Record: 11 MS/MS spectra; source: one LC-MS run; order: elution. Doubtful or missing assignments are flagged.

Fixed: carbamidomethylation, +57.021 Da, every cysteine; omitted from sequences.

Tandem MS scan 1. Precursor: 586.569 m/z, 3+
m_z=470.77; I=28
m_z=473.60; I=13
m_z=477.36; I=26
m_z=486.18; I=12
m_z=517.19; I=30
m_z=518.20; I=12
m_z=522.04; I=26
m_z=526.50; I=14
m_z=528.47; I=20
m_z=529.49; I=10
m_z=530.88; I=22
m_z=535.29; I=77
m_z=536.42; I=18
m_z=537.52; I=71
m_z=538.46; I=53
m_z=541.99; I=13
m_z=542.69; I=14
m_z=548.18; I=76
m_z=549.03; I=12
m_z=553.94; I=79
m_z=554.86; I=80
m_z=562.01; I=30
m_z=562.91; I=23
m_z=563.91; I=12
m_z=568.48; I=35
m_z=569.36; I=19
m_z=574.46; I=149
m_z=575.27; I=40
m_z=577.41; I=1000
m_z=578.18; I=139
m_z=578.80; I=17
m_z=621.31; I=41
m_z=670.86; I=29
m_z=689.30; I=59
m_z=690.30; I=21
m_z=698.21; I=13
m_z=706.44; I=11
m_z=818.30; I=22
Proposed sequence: RSS(+79.97)SAENQEGDPGTDK
Probability correct: 30%
Close rivals: RS(+79.97)SSAENQEGDPGTDK - 30%; RSSS(+79.97)AENQEGDPGTDK - 30%
The site of the modification is ambiguous.
Identified fragments (first sequence):
470.77	b(8)²⁺
517.19	y(5)
518.20	y(5) iso1
530.88	y(10)²⁺
535.29	b(9)²⁺
554.86	b(10)-H2O²⁺
689.30	y(7)
690.30	y(7) iso1
818.30	y(8)

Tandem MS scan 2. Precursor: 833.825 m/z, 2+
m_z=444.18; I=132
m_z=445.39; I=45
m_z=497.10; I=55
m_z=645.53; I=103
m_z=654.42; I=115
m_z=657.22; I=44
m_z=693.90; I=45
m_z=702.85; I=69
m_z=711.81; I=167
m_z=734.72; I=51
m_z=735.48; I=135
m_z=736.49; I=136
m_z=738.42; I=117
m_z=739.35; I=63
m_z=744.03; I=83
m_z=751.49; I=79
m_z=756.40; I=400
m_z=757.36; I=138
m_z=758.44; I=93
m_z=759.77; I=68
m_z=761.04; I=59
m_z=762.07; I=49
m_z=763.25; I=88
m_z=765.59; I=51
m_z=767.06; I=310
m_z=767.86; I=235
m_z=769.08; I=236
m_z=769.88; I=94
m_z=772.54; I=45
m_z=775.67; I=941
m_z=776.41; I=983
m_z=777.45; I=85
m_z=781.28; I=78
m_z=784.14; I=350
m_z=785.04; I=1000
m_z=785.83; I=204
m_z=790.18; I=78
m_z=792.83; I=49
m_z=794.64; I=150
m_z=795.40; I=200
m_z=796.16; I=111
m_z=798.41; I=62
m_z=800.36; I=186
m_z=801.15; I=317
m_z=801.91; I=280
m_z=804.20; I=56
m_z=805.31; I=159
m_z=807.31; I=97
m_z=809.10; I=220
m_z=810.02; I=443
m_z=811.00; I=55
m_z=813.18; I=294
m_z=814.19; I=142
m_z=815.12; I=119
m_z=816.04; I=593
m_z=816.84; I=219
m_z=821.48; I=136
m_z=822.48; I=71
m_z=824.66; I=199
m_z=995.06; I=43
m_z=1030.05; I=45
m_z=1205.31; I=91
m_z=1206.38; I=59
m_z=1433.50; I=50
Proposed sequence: DEDHCSS(+79.97)PGGTPISK
Probability correct: 85%
Close rivals: DEDHCS(+79.97)SPGGTPISK - 10%
The site of the modification is ambiguous.
Share of listed intensity explained: 36%
Identified fragments (first sequence):
444.18	y(4)
497.10	b(4)
654.42	y(12)²⁺
657.22	b(5)
702.85	y(13)-H2O²⁺
711.81	y(13)²⁺ or b(14)-H3PO4²⁺
738.42	y(8)-H2O
744.03	b(6)
756.40	y(8)
757.36	y(8) iso1
776.41	y(14)²⁺
785.04	precursor-H3PO4²⁺
813.18	b(7)-H3PO4
814.19	b(7)-H3PO4 iso1
824.66	precursor-H2O²⁺
1205.31	b(11)-H2O
1206.38	b(11)-H2O iso1
1433.50	b(13)

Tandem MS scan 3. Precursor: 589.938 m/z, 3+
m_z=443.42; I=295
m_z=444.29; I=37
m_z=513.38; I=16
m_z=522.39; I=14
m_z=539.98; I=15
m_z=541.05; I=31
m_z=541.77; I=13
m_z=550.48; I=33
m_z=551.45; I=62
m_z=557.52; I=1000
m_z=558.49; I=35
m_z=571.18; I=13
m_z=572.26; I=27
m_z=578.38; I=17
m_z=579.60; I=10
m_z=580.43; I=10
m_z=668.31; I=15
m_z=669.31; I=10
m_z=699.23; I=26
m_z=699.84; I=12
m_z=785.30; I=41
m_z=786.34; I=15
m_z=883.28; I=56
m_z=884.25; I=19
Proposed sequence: KNEREEPSNAELS(+79.97)GK
Probability correct: 35%
Close rivals: CIS(+79.97)MPVDISGLQGGPR isolated at M+1 - 10%; KNEREEPS(+79.97)NAELSGK - 5%
Identified fragments (first sequence):
443.42	y(8)²⁺
557.52	precursor-H3PO4³⁺
883.28	b(7)

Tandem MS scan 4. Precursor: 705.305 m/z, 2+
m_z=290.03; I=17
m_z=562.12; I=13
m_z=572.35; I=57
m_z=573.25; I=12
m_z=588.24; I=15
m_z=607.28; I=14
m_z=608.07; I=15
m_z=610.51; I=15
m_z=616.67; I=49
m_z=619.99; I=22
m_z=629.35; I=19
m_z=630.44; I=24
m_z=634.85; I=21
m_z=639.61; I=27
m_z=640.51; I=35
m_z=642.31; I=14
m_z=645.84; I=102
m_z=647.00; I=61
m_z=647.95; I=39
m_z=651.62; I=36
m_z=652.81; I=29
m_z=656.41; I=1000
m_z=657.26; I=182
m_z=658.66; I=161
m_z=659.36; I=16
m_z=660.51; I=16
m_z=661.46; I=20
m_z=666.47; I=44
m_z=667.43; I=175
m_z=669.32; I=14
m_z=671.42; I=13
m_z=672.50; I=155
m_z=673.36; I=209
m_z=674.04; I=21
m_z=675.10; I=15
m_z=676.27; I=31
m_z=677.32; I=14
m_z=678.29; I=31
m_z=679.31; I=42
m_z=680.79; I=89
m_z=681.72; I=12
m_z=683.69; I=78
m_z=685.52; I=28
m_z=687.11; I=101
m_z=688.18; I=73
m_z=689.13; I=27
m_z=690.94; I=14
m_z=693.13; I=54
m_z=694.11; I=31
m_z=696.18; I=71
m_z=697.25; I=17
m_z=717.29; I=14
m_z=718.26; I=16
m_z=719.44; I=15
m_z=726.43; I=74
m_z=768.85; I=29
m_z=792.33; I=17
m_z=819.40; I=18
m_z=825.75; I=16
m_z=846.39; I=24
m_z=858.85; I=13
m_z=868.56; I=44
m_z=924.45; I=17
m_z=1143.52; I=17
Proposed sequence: VS(+79.97)PEAEECPALK
Probability correct: 90%
Close rivals: none
Share of listed intensity explained: 31%
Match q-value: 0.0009
Identified fragments:
572.35	y(10)²⁺
656.41	precursor-H3PO4²⁺
693.13	b(6)
694.11	b(6) iso1
846.39	y(7)

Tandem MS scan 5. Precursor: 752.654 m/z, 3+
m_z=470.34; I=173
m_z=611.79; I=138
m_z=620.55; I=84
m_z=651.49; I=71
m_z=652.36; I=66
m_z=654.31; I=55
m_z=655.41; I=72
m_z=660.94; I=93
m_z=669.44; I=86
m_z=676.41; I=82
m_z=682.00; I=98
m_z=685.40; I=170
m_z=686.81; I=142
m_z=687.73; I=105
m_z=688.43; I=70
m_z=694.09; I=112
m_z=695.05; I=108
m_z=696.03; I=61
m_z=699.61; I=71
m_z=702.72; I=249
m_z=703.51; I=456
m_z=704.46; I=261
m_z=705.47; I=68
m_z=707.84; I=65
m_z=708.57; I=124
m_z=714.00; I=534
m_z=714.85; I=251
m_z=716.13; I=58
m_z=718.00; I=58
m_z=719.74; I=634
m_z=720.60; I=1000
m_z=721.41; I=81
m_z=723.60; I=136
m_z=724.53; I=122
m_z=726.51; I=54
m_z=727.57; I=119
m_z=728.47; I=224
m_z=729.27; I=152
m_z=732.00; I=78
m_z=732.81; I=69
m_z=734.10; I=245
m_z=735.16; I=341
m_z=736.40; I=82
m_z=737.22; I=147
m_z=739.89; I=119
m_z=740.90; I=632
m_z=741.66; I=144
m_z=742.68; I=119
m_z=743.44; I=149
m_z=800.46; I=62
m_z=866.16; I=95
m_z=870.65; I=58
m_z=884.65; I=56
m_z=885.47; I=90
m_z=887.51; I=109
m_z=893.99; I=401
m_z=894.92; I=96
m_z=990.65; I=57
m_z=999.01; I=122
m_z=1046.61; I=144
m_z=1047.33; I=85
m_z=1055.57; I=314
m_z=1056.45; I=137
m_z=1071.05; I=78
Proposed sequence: LPS(+79.97)DEDESGTEESDNTPLLK
Probability correct: 75%
Close rivals: LPSDEDES(+79.97)GTEESDNTPLLK - 10%
The site of the modification is ambiguous.
Identified fragments (first sequence):
470.34	y(4)
676.41	b(12)-H2O²⁺
685.40	y(6) or b(12)²⁺
737.22	b(6) or b(14)-H3PO4²⁺
800.46	y(7)
866.16	b(7)
887.51	y(8)
893.99	b(16)²⁺
999.01	b(18)²⁺
1046.61	b(19)-H2O²⁺
1055.57	b(19)²⁺

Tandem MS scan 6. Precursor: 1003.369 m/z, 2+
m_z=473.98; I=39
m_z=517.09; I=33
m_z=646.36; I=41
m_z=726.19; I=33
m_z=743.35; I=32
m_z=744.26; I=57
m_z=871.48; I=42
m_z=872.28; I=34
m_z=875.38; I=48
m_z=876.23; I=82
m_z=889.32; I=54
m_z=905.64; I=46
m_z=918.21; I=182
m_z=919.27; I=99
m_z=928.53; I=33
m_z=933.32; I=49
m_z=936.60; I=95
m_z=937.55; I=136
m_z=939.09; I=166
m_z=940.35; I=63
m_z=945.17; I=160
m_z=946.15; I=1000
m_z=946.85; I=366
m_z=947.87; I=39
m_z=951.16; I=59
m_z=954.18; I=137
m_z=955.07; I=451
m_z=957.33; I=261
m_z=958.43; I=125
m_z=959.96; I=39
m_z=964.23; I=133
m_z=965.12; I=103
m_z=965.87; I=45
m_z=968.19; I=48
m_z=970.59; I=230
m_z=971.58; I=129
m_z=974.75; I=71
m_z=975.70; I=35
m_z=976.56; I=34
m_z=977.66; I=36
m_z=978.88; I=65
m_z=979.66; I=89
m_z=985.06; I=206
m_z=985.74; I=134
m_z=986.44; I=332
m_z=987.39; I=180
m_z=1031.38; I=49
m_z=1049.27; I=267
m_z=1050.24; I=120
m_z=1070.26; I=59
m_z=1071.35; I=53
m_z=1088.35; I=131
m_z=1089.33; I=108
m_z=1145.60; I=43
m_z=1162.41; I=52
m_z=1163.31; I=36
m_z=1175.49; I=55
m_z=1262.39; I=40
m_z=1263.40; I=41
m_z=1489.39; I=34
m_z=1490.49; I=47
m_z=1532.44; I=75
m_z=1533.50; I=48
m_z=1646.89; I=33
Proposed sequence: DDGDNPETIMSSGNVNS(+79.97)SS
Probability correct: 45%
Close rivals: DDGDNPETIMSSGNVNSS(+79.97)S - 35%; DDGDNPETIMSSGNVNSSS(+79.97) - 20%
The site of the modification is ambiguous.
Identified fragments (first sequence):
473.98	y(4)
517.09	b(5)
646.36	y(7)-H3PO4
743.35	b(7)
744.26	y(7)
918.21	y(9)
919.27	y(9) iso1
940.35	b(9)-NH3
951.16	y(10)-H3PO4
954.18	precursor-H3PO4²⁺
957.33	b(9)
958.43	b(9) iso1
1031.38	y(10)-H2O
1049.27	y(10)
1050.24	y(10) iso1
1070.26	b(10)-H2O
1088.35	b(10)
1089.33	b(10) iso1
1162.41	y(11)
1163.31	y(11) iso1
1175.49	b(11)
1262.39	b(12)
1263.40	y(12)
1489.39	y(14)
1532.44	b(15)
1533.50	b(15) iso1

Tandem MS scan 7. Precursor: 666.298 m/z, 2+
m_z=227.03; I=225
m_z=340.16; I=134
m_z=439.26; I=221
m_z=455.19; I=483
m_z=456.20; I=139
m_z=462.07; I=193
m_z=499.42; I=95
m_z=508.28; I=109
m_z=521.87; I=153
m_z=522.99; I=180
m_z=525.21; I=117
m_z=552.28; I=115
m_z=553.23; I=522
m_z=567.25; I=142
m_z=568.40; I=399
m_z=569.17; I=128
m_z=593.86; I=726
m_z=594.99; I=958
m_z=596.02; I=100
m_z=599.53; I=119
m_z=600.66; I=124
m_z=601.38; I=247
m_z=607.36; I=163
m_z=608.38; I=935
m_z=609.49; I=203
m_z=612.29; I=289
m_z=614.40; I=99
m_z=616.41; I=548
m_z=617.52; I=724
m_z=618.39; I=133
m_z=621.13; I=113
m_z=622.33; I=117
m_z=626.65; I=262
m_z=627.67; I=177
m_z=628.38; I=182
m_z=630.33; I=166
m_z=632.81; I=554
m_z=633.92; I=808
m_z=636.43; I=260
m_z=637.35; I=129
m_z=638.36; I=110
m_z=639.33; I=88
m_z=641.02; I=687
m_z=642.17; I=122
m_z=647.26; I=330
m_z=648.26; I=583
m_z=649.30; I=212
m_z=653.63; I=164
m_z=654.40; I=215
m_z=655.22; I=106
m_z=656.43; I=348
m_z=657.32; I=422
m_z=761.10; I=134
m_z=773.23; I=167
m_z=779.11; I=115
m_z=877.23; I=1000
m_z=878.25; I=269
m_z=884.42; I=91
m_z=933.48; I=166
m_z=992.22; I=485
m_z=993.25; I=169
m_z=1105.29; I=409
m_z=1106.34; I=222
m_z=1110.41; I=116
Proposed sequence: LLLDPSS(+79.97)T(+79.97)PTK
Probability correct: 60%
Close rivals: LLLDPSST(+79.97)PT(+79.97)K - 15%; LLLDPSS(+79.97)TPT(+79.97)K - 10%; LLLDPS(+79.97)ST(+79.97)PTK - 5%
The site of the modification is ambiguous.
Identified fragments (first sequence):
227.03	b(2)
340.16	b(3)
439.26	y(7)²⁺
455.19	b(4)
456.20	b(4) iso1
552.28	b(5)
553.23	y(9)²⁺
617.52	precursor-H3PO4²⁺
657.32	precursor-H2O²⁺
877.23	y(7)
878.25	y(7) iso1
992.22	y(8)
993.25	y(8) iso1
1105.29	y(9)
1106.34	y(9) iso1

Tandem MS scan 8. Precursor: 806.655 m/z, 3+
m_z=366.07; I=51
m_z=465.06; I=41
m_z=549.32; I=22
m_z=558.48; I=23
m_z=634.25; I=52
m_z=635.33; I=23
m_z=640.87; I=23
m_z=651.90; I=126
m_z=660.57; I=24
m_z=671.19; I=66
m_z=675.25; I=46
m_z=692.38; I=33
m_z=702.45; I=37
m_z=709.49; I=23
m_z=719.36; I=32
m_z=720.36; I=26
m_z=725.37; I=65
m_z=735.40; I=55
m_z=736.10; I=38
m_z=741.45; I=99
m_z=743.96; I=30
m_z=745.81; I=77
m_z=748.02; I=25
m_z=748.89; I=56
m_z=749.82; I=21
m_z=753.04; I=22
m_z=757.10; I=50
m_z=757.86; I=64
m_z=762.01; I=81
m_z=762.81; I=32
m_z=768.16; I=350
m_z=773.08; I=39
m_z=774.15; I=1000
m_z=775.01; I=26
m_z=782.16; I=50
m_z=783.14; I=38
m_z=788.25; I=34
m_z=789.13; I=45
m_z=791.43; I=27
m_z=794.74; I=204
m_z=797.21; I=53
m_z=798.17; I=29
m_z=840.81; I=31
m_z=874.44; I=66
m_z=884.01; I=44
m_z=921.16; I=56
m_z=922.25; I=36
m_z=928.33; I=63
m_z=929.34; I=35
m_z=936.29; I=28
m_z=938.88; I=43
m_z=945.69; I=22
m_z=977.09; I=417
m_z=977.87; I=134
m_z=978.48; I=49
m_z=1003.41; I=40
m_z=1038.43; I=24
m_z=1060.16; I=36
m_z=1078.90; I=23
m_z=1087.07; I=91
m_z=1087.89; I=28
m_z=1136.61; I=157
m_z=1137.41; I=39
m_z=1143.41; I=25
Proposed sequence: VAELEEEQS(+79.97)QGS(+79.97)SSYSDWVK
Probability correct: 35%
Close rivals: VAELEEEQS(+79.97)QGSS(+79.97)SYSDWVK - 25%; VAELEEEQS(+79.97)QGSSS(+79.97)YSDWVK - 10%; VAELEEEQSQGS(+79.97)S(+79.97)SYSDWVK - 10%
The site of the modification is ambiguous.
Identified fragments (first sequence):
634.25	y(5)
635.33	y(5) iso1
671.19	b(6)
745.81	y(12)²⁺
762.01	b(14)-H3PO4²⁺
768.16	b(13)²⁺
774.15	precursor-H3PO4³⁺
797.21	y(6)
798.17	y(6) iso1
928.33	b(8)
929.34	b(8) iso1
938.88	y(15)²⁺
1003.41	y(16)²⁺
1087.07	b(18)²⁺
1136.61	b(19)²⁺

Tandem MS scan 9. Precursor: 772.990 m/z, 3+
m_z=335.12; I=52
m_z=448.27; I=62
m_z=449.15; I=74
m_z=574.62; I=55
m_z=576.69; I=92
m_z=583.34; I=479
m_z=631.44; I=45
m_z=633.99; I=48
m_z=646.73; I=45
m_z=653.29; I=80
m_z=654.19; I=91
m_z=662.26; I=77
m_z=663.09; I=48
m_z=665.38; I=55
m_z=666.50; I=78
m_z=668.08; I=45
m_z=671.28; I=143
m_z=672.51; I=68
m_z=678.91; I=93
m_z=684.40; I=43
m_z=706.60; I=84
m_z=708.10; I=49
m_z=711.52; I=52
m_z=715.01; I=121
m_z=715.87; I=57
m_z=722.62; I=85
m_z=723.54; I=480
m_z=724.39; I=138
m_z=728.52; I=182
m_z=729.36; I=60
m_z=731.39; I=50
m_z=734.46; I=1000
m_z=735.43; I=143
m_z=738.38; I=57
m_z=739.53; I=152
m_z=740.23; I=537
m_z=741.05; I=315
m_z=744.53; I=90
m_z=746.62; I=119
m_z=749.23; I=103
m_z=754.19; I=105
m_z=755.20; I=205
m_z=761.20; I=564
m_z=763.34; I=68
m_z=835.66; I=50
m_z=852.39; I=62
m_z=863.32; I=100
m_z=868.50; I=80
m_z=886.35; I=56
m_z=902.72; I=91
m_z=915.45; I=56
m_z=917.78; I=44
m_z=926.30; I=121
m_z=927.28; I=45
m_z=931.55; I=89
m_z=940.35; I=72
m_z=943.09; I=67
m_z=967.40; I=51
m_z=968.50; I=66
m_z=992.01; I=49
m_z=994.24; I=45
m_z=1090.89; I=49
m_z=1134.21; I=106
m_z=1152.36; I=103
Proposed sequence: AAS(+79.97)ADS(+79.97)TTEGTPTDGFTVLSTK
Probability correct: 80%
Close rivals: none
Identified fragments:
335.12	y(3)
448.27	y(4)
576.69	b(11)²⁺ or b(12)-H3PO4²⁺
583.34	y(11)²⁺
631.44	y(6)-NH3
633.99	y(12)²⁺
662.26	y(13)²⁺
684.40	b(14)-H3PO4²⁺
740.23	precursor-H3PO4³⁺
852.39	y(8)
926.30	b(18)-H2O²⁺
943.09	b(19)-H3PO4²⁺
967.40	y(9)
992.01	b(19)²⁺
994.24	b(9)
1152.36	b(11)

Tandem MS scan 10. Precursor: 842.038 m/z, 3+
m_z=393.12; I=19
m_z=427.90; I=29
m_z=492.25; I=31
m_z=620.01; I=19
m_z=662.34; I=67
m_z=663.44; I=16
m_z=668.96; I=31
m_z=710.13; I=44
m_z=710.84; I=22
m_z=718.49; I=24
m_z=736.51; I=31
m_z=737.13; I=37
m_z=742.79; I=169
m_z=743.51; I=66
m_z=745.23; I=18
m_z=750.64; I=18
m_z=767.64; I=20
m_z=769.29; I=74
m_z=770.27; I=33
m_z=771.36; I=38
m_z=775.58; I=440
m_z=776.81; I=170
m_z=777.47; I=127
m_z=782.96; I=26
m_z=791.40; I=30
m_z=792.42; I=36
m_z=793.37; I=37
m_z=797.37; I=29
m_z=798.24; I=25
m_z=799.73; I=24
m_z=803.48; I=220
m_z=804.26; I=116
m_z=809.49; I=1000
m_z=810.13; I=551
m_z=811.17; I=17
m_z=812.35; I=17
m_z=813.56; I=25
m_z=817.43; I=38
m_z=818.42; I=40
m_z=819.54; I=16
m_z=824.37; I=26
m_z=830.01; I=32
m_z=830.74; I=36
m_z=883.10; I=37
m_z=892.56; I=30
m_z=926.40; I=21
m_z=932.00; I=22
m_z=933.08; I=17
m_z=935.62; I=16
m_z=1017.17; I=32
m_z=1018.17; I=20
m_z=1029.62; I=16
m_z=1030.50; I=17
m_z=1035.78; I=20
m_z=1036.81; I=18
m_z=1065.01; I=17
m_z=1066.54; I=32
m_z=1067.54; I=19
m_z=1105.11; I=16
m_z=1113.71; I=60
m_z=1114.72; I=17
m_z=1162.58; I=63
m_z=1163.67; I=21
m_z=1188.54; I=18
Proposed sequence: SLPELDRDKS(+79.97)DS(+79.97)ETEGLVFAR
Probability correct: 60%
Close rivals: SLPELDRDKS(+79.97)DSET(+79.97)EGLVFAR - 35%
The site of the modification is ambiguous.
Identified fragments (first sequence):
492.25	y(4)
668.96	b(11)²⁺
775.58	y(19)³⁺
791.40	y(7)
793.37	b(7)-H2O
799.73	y(13)²⁺
809.49	precursor-H3PO4³⁺
818.42	b(14)-H3PO4²⁺
883.10	b(15)-H3PO4²⁺
892.56	y(8)
932.00	b(15)²⁺
1066.54	b(18)²⁺
1162.58	y(19)²⁺
1188.54	y(10)

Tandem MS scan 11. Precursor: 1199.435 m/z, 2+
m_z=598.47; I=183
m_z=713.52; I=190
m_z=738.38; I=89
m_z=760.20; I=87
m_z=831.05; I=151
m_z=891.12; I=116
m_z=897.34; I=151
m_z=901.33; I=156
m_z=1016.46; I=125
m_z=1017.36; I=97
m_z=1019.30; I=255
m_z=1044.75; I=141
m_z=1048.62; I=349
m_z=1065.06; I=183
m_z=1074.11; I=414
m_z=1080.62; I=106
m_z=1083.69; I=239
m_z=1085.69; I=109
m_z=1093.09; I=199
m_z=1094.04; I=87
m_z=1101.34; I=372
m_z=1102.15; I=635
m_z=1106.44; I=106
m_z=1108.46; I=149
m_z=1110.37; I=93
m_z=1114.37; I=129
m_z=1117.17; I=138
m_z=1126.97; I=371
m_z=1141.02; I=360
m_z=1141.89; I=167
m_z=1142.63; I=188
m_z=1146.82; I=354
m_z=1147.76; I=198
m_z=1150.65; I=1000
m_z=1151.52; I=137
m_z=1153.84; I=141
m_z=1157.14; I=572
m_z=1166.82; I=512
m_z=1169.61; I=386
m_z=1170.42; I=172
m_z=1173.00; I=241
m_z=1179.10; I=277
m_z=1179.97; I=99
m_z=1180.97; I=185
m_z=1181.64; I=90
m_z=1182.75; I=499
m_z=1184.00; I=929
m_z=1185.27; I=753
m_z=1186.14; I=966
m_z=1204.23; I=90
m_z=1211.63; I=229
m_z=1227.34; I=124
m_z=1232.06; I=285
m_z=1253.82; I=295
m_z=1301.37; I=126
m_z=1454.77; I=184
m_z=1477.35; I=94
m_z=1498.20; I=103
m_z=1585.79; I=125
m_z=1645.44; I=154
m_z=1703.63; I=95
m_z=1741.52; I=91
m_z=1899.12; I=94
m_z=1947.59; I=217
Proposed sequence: DLFELDS(+79.97)S(+79.97)EGEDSTDFFER
Probability correct: 90%
Close rivals: none
Share of listed intensity explained: 15%
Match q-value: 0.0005
Identified fragments:
598.47	y(4)
713.52	y(5)
891.12	y(14)²⁺
901.33	y(7)
1016.46	y(8)
1017.36	y(8) iso1
1085.69	y(17)²⁺
1093.09	y(18)-H3PO4²⁺
1150.65	precursor-H3PO4²⁺
1947.59	b(16)

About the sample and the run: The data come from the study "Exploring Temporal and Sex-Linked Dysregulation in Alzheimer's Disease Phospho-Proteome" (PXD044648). The biological material was derived from Mus musculus. Global hippocampal phosphoproteome profiling of the 5XFAD familial Alzheimer's disease mouse model versus wild-type mice across three ages (three, six and nine months) with equal numbers of males and females. These runs belong to the nine-month time point. Experimental condition: material: hippocampus; time: 9 months of age; extract: TiO2-enriched phosphopeptides. Digestion: trypsin. Fragmentation by CID; spectra measured on LTQ Orbitrap Elite. Fragment m/z values are accurate only to about 0.5.